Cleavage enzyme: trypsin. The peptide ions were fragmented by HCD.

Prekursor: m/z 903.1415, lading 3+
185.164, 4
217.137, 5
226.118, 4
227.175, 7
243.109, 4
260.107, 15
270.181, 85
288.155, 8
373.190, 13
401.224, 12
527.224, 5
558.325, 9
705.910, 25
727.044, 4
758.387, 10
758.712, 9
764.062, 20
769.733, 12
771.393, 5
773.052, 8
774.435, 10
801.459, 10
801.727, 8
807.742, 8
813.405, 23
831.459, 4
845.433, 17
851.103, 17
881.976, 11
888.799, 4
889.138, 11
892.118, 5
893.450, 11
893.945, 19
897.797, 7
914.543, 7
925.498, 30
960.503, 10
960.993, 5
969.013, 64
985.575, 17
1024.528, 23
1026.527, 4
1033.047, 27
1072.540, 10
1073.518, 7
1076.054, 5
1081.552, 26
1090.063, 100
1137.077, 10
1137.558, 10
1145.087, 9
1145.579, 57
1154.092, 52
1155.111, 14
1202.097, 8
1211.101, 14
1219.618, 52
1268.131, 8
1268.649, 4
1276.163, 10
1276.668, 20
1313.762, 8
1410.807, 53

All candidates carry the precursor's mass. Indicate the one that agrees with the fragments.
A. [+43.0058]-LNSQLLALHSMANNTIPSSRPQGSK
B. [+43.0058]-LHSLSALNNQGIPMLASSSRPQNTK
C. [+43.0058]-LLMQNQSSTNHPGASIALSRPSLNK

(C)

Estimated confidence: 99%
Marked peaks: {"558.33": "y5", "801.46": "y7", "914.54": "y8", "985.58": "y9", "1313.76": "y13", "1410.81": "y14", "705.91": "y14^2+", "774.44": "y15^2+", "831.46": "y16^2+", "881.98": "y17^2+", "925.50": "y18^2+", "969.01": "y19^2+", "1033.05": "y20^2+", "1090.06": "y21^2+", "1154.09": "y22^2+", "769.73": "y22^3+", "1219.62": "y23^2+", "1276.16": "y24^2+", "851.10": "y24^3+", "270.18": "b2", "401.22": "b3", "771.39": "b6", "960.50": "y19-NH3^2+", "1024.53": "y20-NH3^2+", "1081.55": "y21-NH3^2+", "1145.09": "y22-H2O^2+", "1145.58": "y22-NH3^2+", "1211.10": "y23-NH3^2+", "226.12": "PGA internal", "243.11": "QN internal", "260.11": "MQ internal", "373.19": "LMQ internal", "1276.67": "y24^2+ M+1"}